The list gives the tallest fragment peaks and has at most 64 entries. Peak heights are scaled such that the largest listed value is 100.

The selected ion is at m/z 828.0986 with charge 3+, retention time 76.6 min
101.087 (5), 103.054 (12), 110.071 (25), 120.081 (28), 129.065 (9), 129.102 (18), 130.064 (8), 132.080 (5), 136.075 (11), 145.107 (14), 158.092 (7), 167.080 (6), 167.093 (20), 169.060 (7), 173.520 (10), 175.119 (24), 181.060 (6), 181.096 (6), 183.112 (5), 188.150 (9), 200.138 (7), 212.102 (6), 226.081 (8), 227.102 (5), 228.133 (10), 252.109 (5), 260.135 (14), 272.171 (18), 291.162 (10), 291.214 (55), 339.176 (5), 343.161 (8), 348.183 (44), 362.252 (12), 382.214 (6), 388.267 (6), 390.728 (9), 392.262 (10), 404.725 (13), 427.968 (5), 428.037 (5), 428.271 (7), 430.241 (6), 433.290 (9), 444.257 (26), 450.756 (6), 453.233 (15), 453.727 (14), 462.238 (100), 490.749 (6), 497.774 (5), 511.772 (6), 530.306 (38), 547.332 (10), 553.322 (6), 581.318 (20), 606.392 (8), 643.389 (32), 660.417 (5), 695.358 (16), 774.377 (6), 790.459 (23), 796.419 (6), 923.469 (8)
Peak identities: nothing assigned
Best candidate: no reliable match
Observed mass: 2481.274 Da

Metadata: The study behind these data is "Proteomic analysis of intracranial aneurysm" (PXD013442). Material from Homo sapiens was analysed. Sample details: material: brain vessel tissue; groups in itraq mix: control and three intracranial aneurysm subgroups (pooled). The protein sample was treated with trypsin for digestion. Peptides were fragmented with HCD and the spectra were recorded on LTQ Orbitrap.